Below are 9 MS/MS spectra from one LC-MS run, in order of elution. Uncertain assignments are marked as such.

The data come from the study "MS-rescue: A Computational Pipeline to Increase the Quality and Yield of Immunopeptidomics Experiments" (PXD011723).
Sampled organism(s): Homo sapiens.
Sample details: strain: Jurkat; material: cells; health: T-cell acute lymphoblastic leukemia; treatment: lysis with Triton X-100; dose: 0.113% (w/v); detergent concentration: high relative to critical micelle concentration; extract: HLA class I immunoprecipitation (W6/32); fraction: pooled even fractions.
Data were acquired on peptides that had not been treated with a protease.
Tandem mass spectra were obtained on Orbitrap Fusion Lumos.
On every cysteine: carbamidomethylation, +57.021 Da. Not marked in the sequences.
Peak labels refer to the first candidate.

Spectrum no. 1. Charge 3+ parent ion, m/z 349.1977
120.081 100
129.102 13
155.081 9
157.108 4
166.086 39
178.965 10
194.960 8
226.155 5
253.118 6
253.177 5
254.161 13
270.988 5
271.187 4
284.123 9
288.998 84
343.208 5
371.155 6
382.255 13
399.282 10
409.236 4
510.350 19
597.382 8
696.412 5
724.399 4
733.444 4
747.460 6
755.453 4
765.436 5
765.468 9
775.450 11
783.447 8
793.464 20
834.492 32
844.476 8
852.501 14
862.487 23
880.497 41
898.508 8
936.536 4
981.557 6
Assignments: 166.086: y1+ | 226.155: b2+ | 382.255: b3+ | 880.497: b8+ | 862.487: b8-H2O+ | 852.501: a8+ | 120.081: imm F
Proposed peptide: KPRPKSEGF (prob. 25%) / NPPLKSRSF (prob. 15%)
More than one sequence is compatible with the scan.

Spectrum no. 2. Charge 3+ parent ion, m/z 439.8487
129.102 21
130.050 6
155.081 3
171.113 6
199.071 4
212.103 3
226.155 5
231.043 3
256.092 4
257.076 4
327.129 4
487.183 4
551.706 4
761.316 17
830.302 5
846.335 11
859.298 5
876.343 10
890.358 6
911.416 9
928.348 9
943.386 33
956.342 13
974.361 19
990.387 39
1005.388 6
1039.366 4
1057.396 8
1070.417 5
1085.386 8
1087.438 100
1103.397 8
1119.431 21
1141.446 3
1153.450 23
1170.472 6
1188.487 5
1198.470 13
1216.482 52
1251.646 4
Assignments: -
Proposed peptide: unidentified

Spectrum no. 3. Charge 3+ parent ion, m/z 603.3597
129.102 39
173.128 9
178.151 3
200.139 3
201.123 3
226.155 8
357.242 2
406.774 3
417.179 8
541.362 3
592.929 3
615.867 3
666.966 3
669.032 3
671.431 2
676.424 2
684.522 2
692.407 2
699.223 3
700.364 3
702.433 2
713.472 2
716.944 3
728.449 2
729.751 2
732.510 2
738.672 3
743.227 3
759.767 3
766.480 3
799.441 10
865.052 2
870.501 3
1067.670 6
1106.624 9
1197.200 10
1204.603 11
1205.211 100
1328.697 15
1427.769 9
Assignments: -
Proposed peptide: no confident match

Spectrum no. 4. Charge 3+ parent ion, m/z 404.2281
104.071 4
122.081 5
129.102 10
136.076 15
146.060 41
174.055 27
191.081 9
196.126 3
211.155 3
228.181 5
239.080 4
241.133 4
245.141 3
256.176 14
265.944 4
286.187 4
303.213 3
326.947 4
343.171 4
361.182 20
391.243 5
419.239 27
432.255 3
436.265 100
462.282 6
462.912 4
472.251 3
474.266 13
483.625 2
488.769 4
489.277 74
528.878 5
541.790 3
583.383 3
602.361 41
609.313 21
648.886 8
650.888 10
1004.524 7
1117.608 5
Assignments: -
Proposed peptide: no reliable match

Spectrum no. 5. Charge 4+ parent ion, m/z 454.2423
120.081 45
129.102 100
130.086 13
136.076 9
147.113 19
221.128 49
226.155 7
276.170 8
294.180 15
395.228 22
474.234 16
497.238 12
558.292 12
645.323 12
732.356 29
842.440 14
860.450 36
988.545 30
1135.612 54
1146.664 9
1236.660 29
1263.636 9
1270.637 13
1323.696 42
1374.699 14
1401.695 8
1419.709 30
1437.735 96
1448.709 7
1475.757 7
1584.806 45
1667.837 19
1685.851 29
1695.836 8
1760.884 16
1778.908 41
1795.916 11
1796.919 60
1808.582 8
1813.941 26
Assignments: 147.113: y1+ | 294.180: y2+ | 395.228: y3+ | 558.292: y4+ | 645.323: y5+ | 732.356: y6+ | 860.450: y7+ | 988.545: y8+ | 1135.612: y9+ | 1236.660: y10+ | 1323.696: y11+ | 1437.735: y12+ | 1584.806: y13+ | 1685.851: y14+ | 1667.837: b14+ | 129.102: y1-H2O+ | 130.086: y1-NH3+ | 276.170: y2-H2O+ | 842.440: y7-H2O+ | 474.234: b4-NH3+ | 1813.941: parent+ | 120.081: imm F | 136.076: imm Y
Proposed peptide: KTFNSTFKKSSYTFK (prob. 99%)

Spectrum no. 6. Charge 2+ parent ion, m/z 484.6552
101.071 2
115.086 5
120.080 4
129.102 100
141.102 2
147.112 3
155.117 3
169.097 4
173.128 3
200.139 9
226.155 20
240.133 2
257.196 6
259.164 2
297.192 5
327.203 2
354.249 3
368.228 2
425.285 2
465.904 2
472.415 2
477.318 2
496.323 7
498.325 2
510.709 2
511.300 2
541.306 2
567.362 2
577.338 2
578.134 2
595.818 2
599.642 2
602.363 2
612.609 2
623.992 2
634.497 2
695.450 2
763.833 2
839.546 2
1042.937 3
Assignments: -
Proposed peptide: unassigned

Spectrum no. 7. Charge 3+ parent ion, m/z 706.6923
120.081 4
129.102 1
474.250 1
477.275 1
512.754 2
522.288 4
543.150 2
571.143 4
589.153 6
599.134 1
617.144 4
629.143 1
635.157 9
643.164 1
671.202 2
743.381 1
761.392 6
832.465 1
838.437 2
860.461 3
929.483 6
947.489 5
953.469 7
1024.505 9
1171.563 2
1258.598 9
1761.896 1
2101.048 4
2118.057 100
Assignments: 477.275: y4+ | 838.437: y7+ | 953.469: y8+ | 1024.505: y9+ | 512.754: y9++ | 1171.563: y10+ | 1258.598: y11+ | 761.392: b7+ | 860.461: b8+ | 947.489: b9+ | 474.250: b9++ | 129.102: y1-H2O+ | 743.381: b7-H2O+ | 929.483: b9-H2O+ | 832.465: a8+ | 2118.057: parent+ | 120.081: imm F
Proposed peptide: RLYGPSSVSFADDFVRSSK (prob. 90%)

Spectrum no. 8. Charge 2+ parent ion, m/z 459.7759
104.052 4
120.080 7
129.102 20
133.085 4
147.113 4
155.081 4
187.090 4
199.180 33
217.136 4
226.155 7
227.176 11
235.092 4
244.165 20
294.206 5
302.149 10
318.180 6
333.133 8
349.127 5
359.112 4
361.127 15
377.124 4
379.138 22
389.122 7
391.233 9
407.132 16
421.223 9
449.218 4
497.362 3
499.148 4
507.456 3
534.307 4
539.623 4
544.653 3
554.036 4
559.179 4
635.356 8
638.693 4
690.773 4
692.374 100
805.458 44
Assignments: 147.113: y1+ | 244.165: y2+ | 391.233: y3+ | 635.356: y5+ | 318.180: y5++ | 692.374: y6+ | 805.458: y7+ | 227.176: b2+ | 129.102: y1-H2O+ | 226.155: y2-H2O+ | 199.180: a2+ | 155.081: int(GP) | 302.149: int(GPF) | 449.218: int(GPFF) | 120.080: imm F
Proposed peptide: ILGPFFPK (prob. 95%)

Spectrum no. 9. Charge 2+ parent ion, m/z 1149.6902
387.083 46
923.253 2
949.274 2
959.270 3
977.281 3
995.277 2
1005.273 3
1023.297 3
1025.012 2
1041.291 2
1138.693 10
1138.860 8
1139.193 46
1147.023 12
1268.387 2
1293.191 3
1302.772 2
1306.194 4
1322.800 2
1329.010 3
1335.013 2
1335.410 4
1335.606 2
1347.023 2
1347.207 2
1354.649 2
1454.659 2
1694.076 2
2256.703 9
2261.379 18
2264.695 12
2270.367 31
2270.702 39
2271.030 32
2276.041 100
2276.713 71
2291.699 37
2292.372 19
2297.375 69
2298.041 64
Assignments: -
Proposed peptide: unassigned